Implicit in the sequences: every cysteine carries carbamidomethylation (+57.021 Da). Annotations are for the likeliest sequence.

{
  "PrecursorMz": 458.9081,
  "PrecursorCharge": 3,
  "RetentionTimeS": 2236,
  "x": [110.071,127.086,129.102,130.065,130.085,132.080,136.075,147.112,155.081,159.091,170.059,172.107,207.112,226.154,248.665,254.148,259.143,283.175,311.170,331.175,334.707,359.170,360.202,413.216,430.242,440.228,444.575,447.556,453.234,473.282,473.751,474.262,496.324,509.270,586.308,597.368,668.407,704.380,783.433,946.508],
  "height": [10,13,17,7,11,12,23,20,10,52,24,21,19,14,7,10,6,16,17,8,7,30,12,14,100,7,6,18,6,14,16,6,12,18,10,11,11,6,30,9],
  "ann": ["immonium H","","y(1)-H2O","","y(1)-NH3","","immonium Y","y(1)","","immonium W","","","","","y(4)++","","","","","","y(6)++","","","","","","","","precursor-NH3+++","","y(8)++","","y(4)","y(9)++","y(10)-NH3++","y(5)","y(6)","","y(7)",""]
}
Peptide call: WK[Carbamyl]AYDATHLVK [0.85]
Error: -4.9 ppm
Bond coverage: 7 of 10
From protein: S-formylglutathione hydrolase (ESD, P10768)
Residues: 199-209
Organism: Homo sapiens
Stretches of unproven order: W1-K2, H8-V10

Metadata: Material from Homo sapiens was analysed. Experimental condition: material: colon biopsy tissue; clinical group: severe ulcerative colitis; treatment: none (no infliximab history). Proteins were cut into peptides with trypsin. The instrument was Orbitrap Exploris 480, and the fragmentation method was HCD.